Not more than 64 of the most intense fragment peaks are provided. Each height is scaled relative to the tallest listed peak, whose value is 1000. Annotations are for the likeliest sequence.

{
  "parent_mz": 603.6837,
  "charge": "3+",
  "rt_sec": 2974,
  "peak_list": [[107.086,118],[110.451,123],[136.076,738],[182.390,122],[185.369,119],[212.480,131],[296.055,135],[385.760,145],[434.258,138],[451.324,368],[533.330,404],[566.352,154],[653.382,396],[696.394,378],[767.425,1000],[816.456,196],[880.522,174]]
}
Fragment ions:
m/z 451.324: y1 +K[+304.2071]
m/z 566.352: y2 +D
m/z 653.382: y3 +S
m/z 816.456: y4 +Y
m/z 434.258: b1 +[+304.2071]-E
m/z 533.330: b2 +V
m/z 696.394: b3 +Y
m/z 767.425: b4 +A
m/z 880.522: b5 +L
m/z 136.076: imm Y
Best match: [+304.2071]-EVYALLYSDK[+304.2071] (very high, 99%)
PTMs: a TMTpro tag on the N-terminus and a TMTpro tag on K10; Chemical formula: C72[13C]14H135N13[15N]4O24; Monoisotopic mass: 1808.0217 Da; Precursor error: +4.2 ppm; Matched intensity: 82%; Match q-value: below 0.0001; Order not shown by the fragments: none

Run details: Species of origin: Mus musculus. Conditions of this sample: material: medial prefrontal cortex. Digestion protease: trypsin. Acquisition instrument: Orbitrap Fusion Lumos.